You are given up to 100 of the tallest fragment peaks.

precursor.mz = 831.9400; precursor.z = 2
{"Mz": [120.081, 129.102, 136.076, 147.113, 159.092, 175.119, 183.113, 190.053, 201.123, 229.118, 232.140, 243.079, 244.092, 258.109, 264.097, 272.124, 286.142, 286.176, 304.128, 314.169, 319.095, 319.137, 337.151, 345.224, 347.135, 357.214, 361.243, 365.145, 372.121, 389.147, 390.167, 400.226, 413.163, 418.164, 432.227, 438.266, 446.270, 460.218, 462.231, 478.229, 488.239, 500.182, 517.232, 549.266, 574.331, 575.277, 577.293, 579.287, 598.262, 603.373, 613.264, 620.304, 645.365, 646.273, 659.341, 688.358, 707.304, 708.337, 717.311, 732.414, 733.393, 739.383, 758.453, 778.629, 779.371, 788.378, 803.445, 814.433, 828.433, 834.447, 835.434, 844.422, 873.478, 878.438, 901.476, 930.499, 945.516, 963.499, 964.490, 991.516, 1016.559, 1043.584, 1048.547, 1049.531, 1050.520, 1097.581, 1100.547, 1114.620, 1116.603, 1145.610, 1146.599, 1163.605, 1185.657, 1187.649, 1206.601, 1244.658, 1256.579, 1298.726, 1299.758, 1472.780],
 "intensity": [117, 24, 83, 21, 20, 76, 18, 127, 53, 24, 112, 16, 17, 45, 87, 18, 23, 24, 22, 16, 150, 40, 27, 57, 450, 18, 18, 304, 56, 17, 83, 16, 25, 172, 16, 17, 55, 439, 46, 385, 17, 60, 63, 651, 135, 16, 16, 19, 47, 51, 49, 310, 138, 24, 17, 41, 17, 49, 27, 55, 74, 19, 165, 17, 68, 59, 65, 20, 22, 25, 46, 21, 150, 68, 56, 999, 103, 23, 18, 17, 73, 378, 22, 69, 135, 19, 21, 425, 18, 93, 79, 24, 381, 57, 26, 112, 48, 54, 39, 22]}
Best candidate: (carb)-GYTLAALGDLAQTLGR
Assignment confidence: firm
Alternative assignments: none close
Calculated mass: 1661.8737 Da; Matched intensity: 65%; Bond coverage: 14 of 15; Taxon: Homo sapiens; Stretches of unproven order: G1-Y2
Identified fragments: {"imm(Y)": 136.08, "y1": 175.12, "int DL-CO": 201.12, "int DL": 229.12, "y2": 232.14, "b2": 264.10, "int LGD": 286.14, "int TLA": 286.18, "a3": 337.15, "y3": 345.22, "b3-H2O": 347.14, "int TLAA": 357.21, "b3": 365.15, "y4": 446.27, "b4-H2O": 460.22, "b4": 478.23, "b5": 549.27, "y5": 574.33, "b6": 620.30, "y6": 645.37, "b7": 733.39, "y7": 758.45, "y8": 873.48, "y9": 930.50, "y10": 1043.58, "y11": 1114.62, "y12": 1185.66}

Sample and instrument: The sample was sourced from Homo sapiens. Cleaved with trypsin. Note that fragmentation was by HCD.